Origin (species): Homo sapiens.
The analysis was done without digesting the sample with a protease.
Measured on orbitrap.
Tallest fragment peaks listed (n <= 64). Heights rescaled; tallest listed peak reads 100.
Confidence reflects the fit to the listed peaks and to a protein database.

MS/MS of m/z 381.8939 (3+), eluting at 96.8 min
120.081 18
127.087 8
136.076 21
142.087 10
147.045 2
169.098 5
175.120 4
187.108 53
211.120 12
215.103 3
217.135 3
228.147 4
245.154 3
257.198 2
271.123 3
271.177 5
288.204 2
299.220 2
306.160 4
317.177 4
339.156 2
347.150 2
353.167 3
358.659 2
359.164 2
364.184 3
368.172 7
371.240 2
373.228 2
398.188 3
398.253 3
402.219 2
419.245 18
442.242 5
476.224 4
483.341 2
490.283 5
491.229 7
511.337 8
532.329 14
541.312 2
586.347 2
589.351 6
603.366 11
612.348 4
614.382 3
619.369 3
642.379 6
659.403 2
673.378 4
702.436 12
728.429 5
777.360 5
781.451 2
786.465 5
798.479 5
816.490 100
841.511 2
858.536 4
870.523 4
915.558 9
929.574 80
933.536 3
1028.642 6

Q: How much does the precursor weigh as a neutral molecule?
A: 1142.660 Da, where the mass equals 3 times (m/z − 1.00728).

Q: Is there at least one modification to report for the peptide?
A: No.

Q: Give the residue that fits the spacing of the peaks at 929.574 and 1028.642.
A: Taking the difference yields 99.068, in agreement with valine (V), residue mass 99.068.

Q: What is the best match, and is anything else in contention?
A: DVARVALMRL [0.99]

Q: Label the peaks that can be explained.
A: y2 (288.204), y3 (419.245), y4 (532.329), y5 (603.366), y6 (702.436), y7 (858.536), y8 (929.574), y9 (1028.642), b2 (215.103), b4 (442.242), b5 (541.312), b6 (612.348), y2-NH3 (271.177), y3-NH3 (402.219), y7-NH3 (841.511), a2 (187.108), int AR (228.147), int ARVA (398.253)

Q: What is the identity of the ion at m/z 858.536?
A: The ion y7 accounts for m/z 858.536: the last 7 residues (RVALMRL), charge 1+.

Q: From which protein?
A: ER degradation-enhancing alpha-mannosidase-like protein 2 (EDEM2, Q9BV94), residues 216 to 225.

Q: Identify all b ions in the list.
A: b2, b4, b5 and b6.

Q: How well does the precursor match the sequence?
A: The computed m/z is 381.8937; the error is therefore +0.4 ppm.